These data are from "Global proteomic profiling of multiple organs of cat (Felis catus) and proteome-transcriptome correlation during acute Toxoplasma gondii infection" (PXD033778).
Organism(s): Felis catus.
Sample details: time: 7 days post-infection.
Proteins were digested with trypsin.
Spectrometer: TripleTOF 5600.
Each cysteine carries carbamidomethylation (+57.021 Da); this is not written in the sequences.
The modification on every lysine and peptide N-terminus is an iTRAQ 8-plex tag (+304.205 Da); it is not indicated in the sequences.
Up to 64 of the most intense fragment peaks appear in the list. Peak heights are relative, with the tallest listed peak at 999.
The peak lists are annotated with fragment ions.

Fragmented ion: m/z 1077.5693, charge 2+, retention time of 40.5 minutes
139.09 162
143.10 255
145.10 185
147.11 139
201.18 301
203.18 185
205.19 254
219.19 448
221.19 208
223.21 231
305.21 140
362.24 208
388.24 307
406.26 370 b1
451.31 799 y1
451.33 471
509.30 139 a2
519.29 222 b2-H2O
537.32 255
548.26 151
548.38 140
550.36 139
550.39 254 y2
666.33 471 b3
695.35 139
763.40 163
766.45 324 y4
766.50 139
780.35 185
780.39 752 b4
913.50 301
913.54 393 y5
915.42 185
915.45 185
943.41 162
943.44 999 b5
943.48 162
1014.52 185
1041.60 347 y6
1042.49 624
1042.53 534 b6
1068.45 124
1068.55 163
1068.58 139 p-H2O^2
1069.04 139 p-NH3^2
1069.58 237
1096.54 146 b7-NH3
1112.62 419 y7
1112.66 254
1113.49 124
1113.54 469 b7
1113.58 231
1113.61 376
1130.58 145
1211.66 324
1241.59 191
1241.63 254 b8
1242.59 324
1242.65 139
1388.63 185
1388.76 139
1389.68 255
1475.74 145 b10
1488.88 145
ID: TMENYVAQFSEVK
Confidence: near certain
Molecular formula: C82[13C]14H152N22[15N]2O29S
Precursor mass error: -2.2 ppm
Cleavages seen: 11 of 12
Taxon: Felis catus
Precursor neutral mass: 2153.124 Da
Stretches of unproven order: M2-E3